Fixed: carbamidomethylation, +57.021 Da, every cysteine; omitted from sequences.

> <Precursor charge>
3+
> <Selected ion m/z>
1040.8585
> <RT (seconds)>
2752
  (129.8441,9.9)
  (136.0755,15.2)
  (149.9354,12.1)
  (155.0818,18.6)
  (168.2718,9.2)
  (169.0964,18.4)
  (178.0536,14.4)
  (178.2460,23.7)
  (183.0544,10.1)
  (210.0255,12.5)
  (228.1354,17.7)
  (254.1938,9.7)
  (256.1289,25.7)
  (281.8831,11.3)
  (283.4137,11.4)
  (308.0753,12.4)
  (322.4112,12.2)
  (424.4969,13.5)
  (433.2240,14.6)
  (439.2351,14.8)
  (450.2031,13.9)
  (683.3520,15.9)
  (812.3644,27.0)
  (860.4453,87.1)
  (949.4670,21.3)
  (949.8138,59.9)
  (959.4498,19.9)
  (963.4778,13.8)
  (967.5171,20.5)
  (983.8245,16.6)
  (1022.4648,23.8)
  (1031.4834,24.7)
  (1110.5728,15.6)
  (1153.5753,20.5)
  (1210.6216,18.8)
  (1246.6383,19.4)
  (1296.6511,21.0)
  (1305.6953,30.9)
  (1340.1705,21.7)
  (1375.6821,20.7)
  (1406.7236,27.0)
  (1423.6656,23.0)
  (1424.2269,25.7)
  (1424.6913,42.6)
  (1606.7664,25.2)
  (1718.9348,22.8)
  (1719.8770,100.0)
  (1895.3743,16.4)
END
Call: ATTPASTANSDVATIPTDTPLK(+8)EENEGFVK(+8), probability 90%
Bond coverage: 12 of 29
Protein: C-Jun-amino-terminal kinase-interacting protein 4 (SPAG9, O60271)
Position in protein: 274-303
Taxon: Homo sapiens
Neutral mass: 3119.554 Da
Matched peaks: y15 1719.88, y15(2+) 860.45, y27(3+) 949.81, y11 1305.70, y12 1406.72, y27(2+) 1424.23, b3-H2O 256.13, y25(2+) 1340.17, y24(2+) 1296.65, y26(2+) 1375.68, y17(2+) 967.52, y21(2+) 1153.58, y8 959.45, b24(2+) 1210.62, b2-H2O 155.08, PA internal 169.10, y6-H2O 683.35, y2 254.19

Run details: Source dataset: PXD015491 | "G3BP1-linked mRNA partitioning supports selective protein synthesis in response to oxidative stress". Sample organism: Homo sapiens. SILAC (13C6-Arg, D4-Lys); APEX-G3BP1 or empty-vector APEX biotin-tyramide/H2O2 proximity labelling; streptavidin bead pull-down; light and heavy pull-downs mixed; Orbitrap Fusion Lumos LC-MS/MS. Sample details: strain: PC-3; material: cells; extract: streptavidin pull-down of APEX-biotinylated proteins; silac mix: light empty-vector APEX control and heavy APEX-G3BP1. Digestion: trypsin. Precursors were fragmented using HCD; instrument: Orbitrap Fusion Lumos.